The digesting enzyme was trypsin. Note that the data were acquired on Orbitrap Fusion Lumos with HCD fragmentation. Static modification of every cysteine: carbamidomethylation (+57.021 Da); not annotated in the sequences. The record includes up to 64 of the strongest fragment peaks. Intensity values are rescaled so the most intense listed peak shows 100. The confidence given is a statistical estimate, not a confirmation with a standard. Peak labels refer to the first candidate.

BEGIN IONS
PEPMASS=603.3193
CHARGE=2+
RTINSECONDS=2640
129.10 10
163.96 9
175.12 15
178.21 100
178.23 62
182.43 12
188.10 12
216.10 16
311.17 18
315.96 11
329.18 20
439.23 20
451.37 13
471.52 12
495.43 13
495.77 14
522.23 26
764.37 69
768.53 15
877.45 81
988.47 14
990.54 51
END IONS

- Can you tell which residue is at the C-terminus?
  Arginine (R)

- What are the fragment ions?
  m/z 175.12: y_1
m/z 188.10: a_2
m/z 216.10: b_2
m/z 311.17: b_3-18
m/z 329.18: b_3
m/z 439.23: y_6^2+
m/z 495.77: y_7^2+
m/z 522.23: y_4
m/z 764.37: y_5
m/z 877.45: y_6
m/z 990.54: y_7

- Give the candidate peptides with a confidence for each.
  NTLIK[GG]DTMR [secure, 99%]

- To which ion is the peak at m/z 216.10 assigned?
  Ion b_2 is the peak at m/z 216.10: the first 2 residues (NT), charge 1+.

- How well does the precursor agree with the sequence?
  Error +0.5 ppm vs. calculated m/z 603.3190.